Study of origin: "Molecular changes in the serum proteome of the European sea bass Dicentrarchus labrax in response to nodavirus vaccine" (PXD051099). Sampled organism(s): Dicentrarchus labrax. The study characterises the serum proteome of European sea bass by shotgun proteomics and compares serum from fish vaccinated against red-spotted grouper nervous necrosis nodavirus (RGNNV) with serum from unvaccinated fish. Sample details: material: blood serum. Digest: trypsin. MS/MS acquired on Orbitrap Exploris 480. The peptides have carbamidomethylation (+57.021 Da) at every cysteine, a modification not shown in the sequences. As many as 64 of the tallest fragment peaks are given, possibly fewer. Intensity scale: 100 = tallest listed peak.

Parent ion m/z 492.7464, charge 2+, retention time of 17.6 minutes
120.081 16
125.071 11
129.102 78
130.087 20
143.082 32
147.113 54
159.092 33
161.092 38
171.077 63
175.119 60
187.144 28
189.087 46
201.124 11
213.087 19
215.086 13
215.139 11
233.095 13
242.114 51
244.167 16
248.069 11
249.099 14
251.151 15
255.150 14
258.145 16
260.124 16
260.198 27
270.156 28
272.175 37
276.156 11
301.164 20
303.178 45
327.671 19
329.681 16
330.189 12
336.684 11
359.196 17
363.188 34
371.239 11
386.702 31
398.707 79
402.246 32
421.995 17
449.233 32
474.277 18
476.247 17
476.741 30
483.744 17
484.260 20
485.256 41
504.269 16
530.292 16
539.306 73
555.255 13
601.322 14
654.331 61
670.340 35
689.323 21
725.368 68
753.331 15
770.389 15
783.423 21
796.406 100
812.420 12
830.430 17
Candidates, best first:
- STAADHVGAR	99%
Precursor mass error: -0.2 ppm
Explained intensity: 49%
Backbone bonds with an ion: 8 of 9
Protein match: MACPF domain-containing protein (A0A8C4EN75)
Cleavage: one end was not made by the enzyme
Peak labels:
143.082	int. AA
161.092	a_2
171.077	b_2-H2O
175.119	y_1
189.087	b_2
242.114	b_3-H2O
260.124	b_3
270.156	y_5++
303.178	y_3
327.671	y_6++
363.188	y_7++
398.707	y_8++
402.246	y_4
449.233	y_9++
483.744	prec-H2O++
539.306	y_5
654.331	y_6
725.368	y_7
796.406	y_8